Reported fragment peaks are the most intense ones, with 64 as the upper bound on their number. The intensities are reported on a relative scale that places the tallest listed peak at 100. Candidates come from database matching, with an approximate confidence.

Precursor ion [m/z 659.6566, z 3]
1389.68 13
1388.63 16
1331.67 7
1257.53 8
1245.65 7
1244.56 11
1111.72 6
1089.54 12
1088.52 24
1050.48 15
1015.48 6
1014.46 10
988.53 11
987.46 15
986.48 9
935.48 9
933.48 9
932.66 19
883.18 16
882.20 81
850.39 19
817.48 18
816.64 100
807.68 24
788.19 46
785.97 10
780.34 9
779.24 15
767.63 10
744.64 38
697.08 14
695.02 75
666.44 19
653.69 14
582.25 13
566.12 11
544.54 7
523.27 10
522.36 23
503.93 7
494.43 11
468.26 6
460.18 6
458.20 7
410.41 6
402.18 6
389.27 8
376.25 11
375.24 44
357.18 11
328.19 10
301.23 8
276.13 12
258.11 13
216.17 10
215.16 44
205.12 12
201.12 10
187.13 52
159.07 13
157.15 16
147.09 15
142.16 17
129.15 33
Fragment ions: 129.15 = y1-H2O+, 147.09 = y1+, 187.13 = a2+, 215.16 = b2+, 328.19 = b3-H2O+, 357.18 = y3-H2O+, 375.24 = y3+, 376.25 = y3+ M+1, 494.43 = y8++, 522.36 = y4+, 523.27 = y4+ M+1, 653.69 = precursor-H2O+++, 666.44 = y12++, 695.02 = y13++, 744.64 = y14++, 788.19 = y15++, 816.64 = y16++, 850.39 = y7+, 882.20 = y17++, 932.66 = y18++, 987.46 = y8+, 988.53 = y8+ M+1, 1088.52 = y9+, 1089.54 = y9+ M+1, 1244.56 = y11+, 1245.65 = y11+ M+1, 1331.67 = y12+, 1388.63 = y13+, 1389.68 = y13+ M+1
Sequence: LTMGSVGSGVTHAQEFPMK
Posterior probability: 0.99
Runners-up: n/a
Mods: none
Chemical formula: C85H137N23O27S2
Theoretical neutral mass: 1975.9496 Da
Mass error: -0.8 ppm
Observed mass: 1975.948 Da

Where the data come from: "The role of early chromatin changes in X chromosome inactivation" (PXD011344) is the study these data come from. Taxonomy: Mus musculus. Experimental condition: strain: TX1072 female embryonic stem cell line or derived clone; material: embryonic stem cell nuclear extract; extract: anti-FLAG immunoprecipitation, on-bead digest. Protein digestion was performed with trypsin. Setup: Orbitrap Fusion, HCD. Fragment masses are of low resolution, good to about 0.5 m/z.